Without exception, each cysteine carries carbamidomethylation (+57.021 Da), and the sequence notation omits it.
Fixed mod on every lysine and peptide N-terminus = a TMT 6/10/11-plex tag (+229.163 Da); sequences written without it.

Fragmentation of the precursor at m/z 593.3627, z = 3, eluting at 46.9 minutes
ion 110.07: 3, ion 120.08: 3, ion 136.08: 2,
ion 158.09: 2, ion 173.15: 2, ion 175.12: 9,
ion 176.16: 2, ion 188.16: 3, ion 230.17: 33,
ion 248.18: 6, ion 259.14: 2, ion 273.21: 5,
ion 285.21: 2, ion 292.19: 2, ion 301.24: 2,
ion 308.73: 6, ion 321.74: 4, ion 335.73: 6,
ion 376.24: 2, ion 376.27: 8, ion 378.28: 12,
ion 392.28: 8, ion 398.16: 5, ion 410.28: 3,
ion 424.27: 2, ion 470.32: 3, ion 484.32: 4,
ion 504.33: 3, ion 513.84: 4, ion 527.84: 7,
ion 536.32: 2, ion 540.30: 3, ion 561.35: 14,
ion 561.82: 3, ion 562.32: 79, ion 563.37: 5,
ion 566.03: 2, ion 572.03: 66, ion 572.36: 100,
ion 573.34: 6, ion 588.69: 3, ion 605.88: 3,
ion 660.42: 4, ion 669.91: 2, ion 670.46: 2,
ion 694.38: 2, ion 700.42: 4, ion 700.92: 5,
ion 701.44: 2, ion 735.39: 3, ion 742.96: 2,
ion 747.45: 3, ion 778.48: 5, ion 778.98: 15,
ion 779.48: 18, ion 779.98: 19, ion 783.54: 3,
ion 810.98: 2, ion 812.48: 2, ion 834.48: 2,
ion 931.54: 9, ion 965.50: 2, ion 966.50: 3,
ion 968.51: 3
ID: M(ox)KLPSSVGQK (prob. 0.90)
Share of listed intensity explained: 45% | Backbone bonds with an ion: 8 of 9 | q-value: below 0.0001 | Protein's organism: Mus musculus | Residues the ladder does not order: K2-L3
Peak identities:
  230.17 tag ion
  376.27 y1
  424.27 b3++
  504.33 y2
  561.35 y3
  572.03 precursor-CH4SO+++
  572.36 precursor-CH4SO+++ isotope
  660.42 y4
  670.46 b2-CH4SO
  701.44 y9++
  747.45 y5
  783.54 b3-CH4SO
  834.48 y6
  931.54 y7

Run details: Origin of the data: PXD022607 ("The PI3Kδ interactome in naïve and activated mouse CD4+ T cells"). This sample is of Mus musculus origin. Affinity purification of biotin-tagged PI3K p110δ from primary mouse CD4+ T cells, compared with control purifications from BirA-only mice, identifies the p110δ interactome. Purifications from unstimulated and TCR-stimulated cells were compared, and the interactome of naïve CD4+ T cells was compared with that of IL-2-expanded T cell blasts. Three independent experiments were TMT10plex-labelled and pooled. Conditions of this sample: material: CD4+ T cell blasts; extract: streptavidin affinity purification; mixed: p110δ-AviTag vs control pull-down, unstimulated vs TCR-stimulated. Proteins were subjected to digestion with trypsin. Spectra from Q Exactive Plus, fragmentation method HCD.